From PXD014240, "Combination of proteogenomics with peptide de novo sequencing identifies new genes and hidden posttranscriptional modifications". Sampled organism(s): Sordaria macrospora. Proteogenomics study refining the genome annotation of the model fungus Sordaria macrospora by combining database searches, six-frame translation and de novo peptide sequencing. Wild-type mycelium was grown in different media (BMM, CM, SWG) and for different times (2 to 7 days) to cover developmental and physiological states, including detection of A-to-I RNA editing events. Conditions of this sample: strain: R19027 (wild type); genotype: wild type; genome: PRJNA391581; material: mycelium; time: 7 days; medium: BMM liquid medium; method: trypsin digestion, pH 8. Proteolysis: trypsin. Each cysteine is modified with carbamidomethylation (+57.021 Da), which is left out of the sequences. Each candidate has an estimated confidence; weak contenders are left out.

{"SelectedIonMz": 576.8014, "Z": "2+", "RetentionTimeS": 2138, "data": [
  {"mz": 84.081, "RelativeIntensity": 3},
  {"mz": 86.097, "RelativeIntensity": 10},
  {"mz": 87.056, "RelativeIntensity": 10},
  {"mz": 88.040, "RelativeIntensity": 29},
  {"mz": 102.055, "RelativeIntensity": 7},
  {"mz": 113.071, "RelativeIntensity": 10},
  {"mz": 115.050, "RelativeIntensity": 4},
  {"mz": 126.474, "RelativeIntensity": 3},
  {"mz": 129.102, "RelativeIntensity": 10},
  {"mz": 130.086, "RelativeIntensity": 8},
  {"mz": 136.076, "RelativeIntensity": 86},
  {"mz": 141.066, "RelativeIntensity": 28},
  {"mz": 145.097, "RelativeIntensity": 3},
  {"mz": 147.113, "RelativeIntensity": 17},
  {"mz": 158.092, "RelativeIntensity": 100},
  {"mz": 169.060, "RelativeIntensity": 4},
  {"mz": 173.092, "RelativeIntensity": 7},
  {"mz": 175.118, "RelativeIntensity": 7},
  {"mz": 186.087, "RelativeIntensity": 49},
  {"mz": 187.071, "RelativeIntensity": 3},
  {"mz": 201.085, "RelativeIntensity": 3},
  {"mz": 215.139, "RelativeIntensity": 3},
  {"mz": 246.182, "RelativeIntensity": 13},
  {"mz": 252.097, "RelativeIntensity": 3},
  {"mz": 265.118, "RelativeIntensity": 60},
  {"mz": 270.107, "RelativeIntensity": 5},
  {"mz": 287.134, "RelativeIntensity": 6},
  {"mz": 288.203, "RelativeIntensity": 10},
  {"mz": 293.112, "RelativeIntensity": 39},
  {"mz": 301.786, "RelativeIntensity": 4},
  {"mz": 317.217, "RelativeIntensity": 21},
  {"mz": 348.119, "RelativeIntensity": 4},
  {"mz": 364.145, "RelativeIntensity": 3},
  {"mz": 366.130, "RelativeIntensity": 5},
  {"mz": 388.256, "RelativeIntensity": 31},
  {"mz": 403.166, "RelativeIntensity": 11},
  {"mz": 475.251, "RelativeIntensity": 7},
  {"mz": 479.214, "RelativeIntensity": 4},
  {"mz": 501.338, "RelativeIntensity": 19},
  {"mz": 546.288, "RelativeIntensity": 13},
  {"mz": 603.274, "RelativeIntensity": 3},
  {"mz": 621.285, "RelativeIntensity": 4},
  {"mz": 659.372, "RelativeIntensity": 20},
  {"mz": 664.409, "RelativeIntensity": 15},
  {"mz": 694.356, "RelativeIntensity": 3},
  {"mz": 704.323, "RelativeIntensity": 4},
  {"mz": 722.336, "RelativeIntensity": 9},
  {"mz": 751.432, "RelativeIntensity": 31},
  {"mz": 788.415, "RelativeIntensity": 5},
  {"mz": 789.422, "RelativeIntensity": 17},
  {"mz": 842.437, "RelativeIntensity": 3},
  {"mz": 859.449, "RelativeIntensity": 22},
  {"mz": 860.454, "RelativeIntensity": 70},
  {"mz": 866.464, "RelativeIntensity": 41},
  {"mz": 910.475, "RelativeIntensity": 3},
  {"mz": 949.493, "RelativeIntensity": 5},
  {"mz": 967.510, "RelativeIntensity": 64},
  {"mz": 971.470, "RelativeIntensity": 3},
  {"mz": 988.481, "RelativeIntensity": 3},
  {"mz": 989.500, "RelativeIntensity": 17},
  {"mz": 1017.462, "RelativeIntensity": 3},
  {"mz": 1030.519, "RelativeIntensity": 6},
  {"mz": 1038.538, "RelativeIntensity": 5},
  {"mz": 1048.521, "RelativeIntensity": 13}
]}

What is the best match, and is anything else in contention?
NATDSYLAAVK - 99%

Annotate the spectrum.
84.081 (imm. K-NH3) | 86.097 (imm. L/I) | 87.056 (a1) | 88.040 (imm. D) | 129.102 (y1-H2O) | 130.086 (y1-NH3) | 136.076 (imm. Y) | 145.097 (AT-CO internal) | 147.113 (y1) | 158.092 (a2) | 169.060 (b2-NH3) | 173.092 (AT internal) | 186.087 (b2) | 246.182 (y2) | 270.107 (b3-NH3) | 287.134 (b3) | 317.217 (y3) | 348.119 (DSY-H2O internal) | 366.130 (DSY internal) | 388.256 (y4) | 475.251 (y9-H2O(2+)) | 479.214 (DSYL internal) | 501.338 (y5) | 664.409 (y6) | 751.432 (y7) | 866.464 (y8) | 949.493 (y9-H2O) | 967.510 (y9) | 988.481 (b10-H2O) | 1038.538 (y10)
Another precursor seems to contribute: YEAELEEIR, charge 2, m/z 576.28; its peaks: 175.118 (y1) | 288.203 (y2) | 293.112 (b2) | 546.288 (y4) | 659.372 (y5) | 788.415 (y6) | 859.449 (y7)